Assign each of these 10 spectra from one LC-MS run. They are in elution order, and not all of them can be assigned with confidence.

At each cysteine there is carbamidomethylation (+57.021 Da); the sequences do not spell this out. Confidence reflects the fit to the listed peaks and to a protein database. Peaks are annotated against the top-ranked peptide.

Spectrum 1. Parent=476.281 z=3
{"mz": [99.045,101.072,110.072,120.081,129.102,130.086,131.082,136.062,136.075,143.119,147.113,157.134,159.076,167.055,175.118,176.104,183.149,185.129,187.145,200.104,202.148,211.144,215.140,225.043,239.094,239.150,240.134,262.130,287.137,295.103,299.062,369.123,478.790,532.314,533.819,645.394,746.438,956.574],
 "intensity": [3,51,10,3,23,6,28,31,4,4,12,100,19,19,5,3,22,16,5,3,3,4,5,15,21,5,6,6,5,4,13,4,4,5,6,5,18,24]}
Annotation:
- immonium Q, 101.072
- y1-H2O, 129.102
- y1-NH3, 130.086
- y1, 147.113
- a2, 157.134
- b2, 185.129
- internal SAQ, 287.137
- y8²⁺, 478.790
- y4, 532.314
- y9-H2O²⁺, 533.819
- y5, 645.394
- y6, 746.438
- y8, 956.574
Best match: AISAQPITLEQKK (99%)
PTMs: none; Theoretical neutral mass: 1425.8191 Da; Explained intensity: 53%; Bond coverage: 6 of 12; Stretches of unproven order: A1-I2, S3-Q5, P6-I7, E10-K12

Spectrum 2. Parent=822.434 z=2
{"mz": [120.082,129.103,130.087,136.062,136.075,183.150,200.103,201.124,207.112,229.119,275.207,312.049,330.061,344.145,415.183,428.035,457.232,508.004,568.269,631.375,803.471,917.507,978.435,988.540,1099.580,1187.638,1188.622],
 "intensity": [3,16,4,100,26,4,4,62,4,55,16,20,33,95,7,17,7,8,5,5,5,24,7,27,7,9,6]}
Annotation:
- y1-H2O, 129.103
- y1-NH3, 130.087
- internal AQ, 200.103
- a2, 201.124
- b2, 229.119
- y2, 275.207
- b3, 344.145
- b4, 457.232
- y5, 631.375
- y7, 803.471
- y8, 917.507
- y9, 988.540
- y10-NH3, 1099.580
- y11, 1187.638
Best match: DLDLAQANATDQLKK (99%)
PTMs: none; Theoretical neutral mass: 1642.8526 Da; Explained intensity: 58%; Bond coverage: 8 of 14; Stretches of unproven order: D1-L2, A5-Q6, A9-T10, D11-L13

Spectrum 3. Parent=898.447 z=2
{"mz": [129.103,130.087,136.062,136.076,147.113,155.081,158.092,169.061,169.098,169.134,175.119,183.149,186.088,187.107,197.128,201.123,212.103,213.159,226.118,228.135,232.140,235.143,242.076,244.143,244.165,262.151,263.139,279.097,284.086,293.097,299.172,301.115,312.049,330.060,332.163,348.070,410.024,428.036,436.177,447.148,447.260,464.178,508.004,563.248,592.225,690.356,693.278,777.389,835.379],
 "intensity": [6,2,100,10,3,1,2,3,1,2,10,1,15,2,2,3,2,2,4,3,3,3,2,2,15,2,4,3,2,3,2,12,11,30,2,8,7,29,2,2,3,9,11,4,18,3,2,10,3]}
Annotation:
- y1-H2O, 129.103
- y1-NH3, 130.087
- immonium Y, 136.076
- y1, 147.113
- a2, 158.092
- b2-NH3, 169.061
- b2, 186.088
- y2, 244.165
- b3-NH3, 284.086
- b3, 301.115
- b4-NH3, 447.148
- b4, 464.178
- b5, 563.248
- internal PTDYD, 592.225
- y7, 835.379
Best match: NADYVIIATPTDYDPK (90%)
PTMs: none; Theoretical neutral mass: 1794.8676 Da; Explained intensity: 28%; Bond coverage: 7 of 15; Stretches of unproven order: N1-A2, I6-T9, P10-D14

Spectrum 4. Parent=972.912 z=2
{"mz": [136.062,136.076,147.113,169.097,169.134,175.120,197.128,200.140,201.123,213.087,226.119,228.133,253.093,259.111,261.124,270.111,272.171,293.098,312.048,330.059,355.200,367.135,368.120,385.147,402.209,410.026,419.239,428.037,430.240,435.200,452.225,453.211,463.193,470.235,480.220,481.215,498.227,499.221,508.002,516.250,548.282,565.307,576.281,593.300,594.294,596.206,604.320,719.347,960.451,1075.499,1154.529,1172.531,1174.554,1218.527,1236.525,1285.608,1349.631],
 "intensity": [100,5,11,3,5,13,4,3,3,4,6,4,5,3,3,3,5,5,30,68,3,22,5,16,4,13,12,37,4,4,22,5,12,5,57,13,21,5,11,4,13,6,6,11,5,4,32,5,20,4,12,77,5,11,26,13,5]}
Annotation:
- y1, 175.120
- b4-H3PO4, 385.147
- y3-NH3, 402.209
- y3, 419.239
- b5-H3PO4, 498.227
- y4-NH3, 516.250
- b5, 596.206
- y5, 604.320
- y6, 719.347
- y9-CH4SO, 960.451
- y11-CH4SO, 1172.531
- y11-H2O, 1218.527
- y11, 1236.525
- y12, 1349.631
Best match: S[+79.9663]SNNLLPDSM[+15.9949]ADANPFR (80%) or SS[+79.9663]NNLLPDSM[+15.9949]ADANPFR (10%)
These differ only in where the modification sits.

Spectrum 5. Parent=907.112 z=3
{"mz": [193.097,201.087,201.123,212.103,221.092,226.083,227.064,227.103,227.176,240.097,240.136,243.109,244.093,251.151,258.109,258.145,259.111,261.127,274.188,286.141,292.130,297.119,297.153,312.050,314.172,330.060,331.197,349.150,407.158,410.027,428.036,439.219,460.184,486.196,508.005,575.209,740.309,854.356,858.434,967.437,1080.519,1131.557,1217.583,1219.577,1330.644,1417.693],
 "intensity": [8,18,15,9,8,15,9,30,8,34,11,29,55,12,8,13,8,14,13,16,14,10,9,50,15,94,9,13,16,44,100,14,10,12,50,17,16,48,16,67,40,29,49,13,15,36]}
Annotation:
- y2-H2O, 258.145
- internal DVA, 286.141
- b3, 314.172
- internal QGY, 349.150
- internal YQD, 407.158
- y3, 439.219
- y6, 740.309
- y7, 854.356
- y15²⁺, 858.434
- y8, 967.437
- y9, 1080.519
- y10, 1217.583
- y12, 1417.693
Best match: LAEQGYQDVAVQSLHIINGDEYEK (90%)
PTMs: none; Theoretical neutral mass: 2718.3137 Da; Explained intensity: 31%; Bond coverage: 9 of 23; Stretches of unproven order: L1-E3, Q4-V9, A10-Q12, S13-L14, G19-E21, Y22-K24

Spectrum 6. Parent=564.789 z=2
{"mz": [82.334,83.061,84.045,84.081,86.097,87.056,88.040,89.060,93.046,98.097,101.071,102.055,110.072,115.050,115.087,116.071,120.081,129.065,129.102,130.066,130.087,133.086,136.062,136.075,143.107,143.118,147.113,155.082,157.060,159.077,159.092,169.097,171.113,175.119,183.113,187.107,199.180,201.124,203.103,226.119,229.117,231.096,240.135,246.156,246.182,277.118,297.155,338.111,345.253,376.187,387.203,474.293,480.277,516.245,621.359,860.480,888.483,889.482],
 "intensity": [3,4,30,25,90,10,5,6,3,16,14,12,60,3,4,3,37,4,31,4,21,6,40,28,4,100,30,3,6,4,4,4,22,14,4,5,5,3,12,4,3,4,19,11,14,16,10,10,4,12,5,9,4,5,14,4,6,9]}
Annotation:
- immonium E-H2O, 84.045
- immonium K-NH3, 84.081
- immonium L/I, 86.097
- immonium E, 102.055
- immonium F, 120.081
- y1-H2O, 129.102
- y1-NH3, 130.087
- a2, 143.118
- y1, 147.113
- b2, 171.113
- internal EV-CO, 201.124
- internal EV, 229.117
- b3-H3PO4, 240.135
- y2, 246.182
- internal FE, 277.118
- b4-H3PO4, 297.155
- b3, 338.111
- y3, 345.253
- internal FEV, 376.187
- y4, 474.293
- y9-H3PO4²⁺, 480.277
- y5, 621.359
- y8-H3PO4, 860.480
Best match: AVS[+79.9663]GLFEVVK (99%)
PTMs: phosphorylation on S3; Theoretical neutral mass: 1127.5628 Da; Explained intensity: 62%; Bond coverage: 7 of 9; Stretches of unproven order: A1-V2, G4-L5

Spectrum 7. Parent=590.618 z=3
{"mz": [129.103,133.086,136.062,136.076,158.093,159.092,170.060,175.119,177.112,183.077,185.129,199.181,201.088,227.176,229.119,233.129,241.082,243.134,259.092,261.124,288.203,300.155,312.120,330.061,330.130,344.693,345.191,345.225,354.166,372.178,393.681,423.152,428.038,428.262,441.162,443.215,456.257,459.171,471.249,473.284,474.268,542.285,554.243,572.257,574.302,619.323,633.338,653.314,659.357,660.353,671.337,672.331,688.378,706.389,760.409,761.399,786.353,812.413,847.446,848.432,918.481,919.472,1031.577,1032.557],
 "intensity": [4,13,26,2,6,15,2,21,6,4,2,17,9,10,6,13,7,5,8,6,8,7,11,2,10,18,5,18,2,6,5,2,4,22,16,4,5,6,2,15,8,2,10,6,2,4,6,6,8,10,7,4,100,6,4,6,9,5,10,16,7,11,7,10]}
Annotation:
- immonium Y, 136.076
- y1-NH3, 158.093
- y1, 175.119
- b2-H2O, 183.077
- internal AI, 185.129
- b2, 201.088
- internal VE, 229.119
- internal PY-CO, 233.129
- internal EE-H2O, 241.082
- internal EL, 243.134
- internal EE, 259.092
- internal PY, 261.124
- y2, 288.203
- internal VEA, 300.155
- b3-H2O, 312.120
- b3, 330.130
- y6-H3PO4²⁺, 344.693
- internal EEL-H2O, 354.166
- internal EEL, 372.178
- y6²⁺, 393.681
- y4-H3PO4, 428.262
- b4-H2O, 441.162
- internal AEEL, 443.215
- b4, 459.171
- internal EELV, 471.249
- b5-H2O, 554.243
- b5, 572.257
- b6-H2O, 653.314
- y6-H3PO4, 688.378
- y6, 786.353
Best match: EAEELVEAIPYAS[+79.9663]LR (99%)
PTMs: phosphorylation on S13; Theoretical neutral mass: 1768.8284 Da; Explained intensity: 55%; Bond coverage: 7 of 14; Stretches of unproven order: E1-A2, V6-I9, P10-S13

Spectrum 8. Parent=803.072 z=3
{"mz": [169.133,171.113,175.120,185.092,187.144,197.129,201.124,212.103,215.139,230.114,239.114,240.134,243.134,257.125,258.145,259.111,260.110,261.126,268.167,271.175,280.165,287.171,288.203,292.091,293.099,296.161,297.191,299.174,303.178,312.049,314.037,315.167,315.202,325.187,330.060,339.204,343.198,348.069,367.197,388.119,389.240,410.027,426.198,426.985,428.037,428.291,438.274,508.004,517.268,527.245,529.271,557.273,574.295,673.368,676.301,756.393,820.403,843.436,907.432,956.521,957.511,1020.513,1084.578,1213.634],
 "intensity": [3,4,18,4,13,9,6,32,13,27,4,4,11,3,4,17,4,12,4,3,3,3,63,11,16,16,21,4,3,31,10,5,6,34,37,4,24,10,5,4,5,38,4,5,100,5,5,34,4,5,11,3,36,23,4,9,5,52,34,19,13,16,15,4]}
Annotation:
- y1, 175.120
- b3-H2O, 212.103
- b3, 230.114
- internal IGS-H2O, 240.134
- internal IGS, 258.145
- y2-NH3, 271.175
- y2, 288.203
- internal IGSG, 315.167
- a4, 315.202
- b4-H2O, 325.187
- b4, 343.198
- b5-H2O, 438.274
- y4, 517.268
- y5-NH3, 557.273
- y5, 574.295
- y6, 673.368
- y7, 820.403
- y8-CH4SO, 843.436
- y8, 907.432
- y9-CH4SO, 956.521
- y9, 1020.513
- y10-CH4SO, 1084.578
Best match: GATLIGSGIETMQQISM[+15.9949]VGNDLR (90%)
PTMs: oxidation on M17; Theoretical neutral mass: 2406.1883 Da; Explained intensity: 45%; Bond coverage: 10 of 22; Stretches of unproven order: G1-T3, I5-Q14, N20-D21

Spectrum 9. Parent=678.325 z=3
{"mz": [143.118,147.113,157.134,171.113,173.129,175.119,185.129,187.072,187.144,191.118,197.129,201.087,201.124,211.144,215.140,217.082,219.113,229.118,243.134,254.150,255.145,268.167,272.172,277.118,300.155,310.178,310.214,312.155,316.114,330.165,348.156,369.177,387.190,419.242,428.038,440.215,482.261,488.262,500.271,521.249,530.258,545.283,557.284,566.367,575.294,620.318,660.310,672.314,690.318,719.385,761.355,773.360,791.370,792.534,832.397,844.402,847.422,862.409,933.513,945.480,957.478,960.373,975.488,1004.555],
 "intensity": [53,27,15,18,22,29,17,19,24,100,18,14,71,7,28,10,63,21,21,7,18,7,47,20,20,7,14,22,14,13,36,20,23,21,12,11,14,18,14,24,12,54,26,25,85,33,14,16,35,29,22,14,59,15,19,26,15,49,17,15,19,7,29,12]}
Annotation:
- y1, 175.119
- a2, 191.118
- b2, 219.113
- y2-NH3, 255.145
- y2, 272.172
- internal LEG, 300.155
- internal EIS-H2O, 312.155
- internal EIS, 330.165
- b3, 348.156
- internal SLEG, 387.190
- y3, 419.242
- y4-H3PO4, 488.262
- b5-H2O, 530.258
- y5-H3PO4, 575.294
- y6-H3PO4, 690.318
- y7-H3PO4, 791.370
- b8, 847.422
- y8-H3PO4, 862.409
- y9-H3PO4, 975.488
Best match: AFEISLEGIIATDSS[+79.9663]FPR (85%) or AFEISLEGIIATDS[+79.9663]SFPR (10%)
These differ only in where the modification sits.
PTMs: phosphorylation on S15; Theoretical neutral mass: 2031.9554 Da; Explained intensity: 43%; Bond coverage: 6 of 17; Stretches of unproven order: A1-F2, I4-G8, I9-S15
Looks chimeric with: AGKPLVIIAEDVEGEALATLVVNTMR/4 at m/z 678.13, with y4 521.249, b6 566.367, y5 620.318, y6 719.385, b8 792.534, y9 1004.555

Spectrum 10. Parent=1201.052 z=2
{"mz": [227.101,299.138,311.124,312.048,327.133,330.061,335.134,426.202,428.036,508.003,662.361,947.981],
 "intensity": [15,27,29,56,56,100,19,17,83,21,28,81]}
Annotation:
- a2, 299.138
- y2, 311.124
- b2, 327.133
- b3, 426.202
Best match: YYVITGLSNNNYAFGNADIYE (60%)

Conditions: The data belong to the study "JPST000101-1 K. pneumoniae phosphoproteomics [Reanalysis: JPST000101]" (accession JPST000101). Source species: Klebsiella pneumoniae. Sample details: extract: phosphopeptide enrichment. Protease for the digest: trypsin. MS instrument: TripleTOF 5600.